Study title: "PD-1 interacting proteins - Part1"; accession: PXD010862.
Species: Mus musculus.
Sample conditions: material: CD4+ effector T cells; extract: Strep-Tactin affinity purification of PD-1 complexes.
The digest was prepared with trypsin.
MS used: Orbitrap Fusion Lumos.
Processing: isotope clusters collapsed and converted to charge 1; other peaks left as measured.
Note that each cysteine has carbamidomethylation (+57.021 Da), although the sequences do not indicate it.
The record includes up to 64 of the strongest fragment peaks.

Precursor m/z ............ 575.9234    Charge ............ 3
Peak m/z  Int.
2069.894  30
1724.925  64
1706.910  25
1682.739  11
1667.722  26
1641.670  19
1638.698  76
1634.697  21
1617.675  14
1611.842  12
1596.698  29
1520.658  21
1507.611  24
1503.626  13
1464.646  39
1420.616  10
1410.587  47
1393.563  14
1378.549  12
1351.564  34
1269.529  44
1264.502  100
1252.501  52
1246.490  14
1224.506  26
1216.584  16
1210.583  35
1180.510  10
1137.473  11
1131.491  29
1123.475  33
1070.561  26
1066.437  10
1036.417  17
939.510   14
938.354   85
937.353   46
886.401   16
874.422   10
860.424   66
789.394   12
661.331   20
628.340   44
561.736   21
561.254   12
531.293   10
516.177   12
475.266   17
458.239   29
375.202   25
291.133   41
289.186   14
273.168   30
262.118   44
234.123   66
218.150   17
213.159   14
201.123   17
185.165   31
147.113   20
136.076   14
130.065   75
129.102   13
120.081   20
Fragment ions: no assignments
Candidate: unknown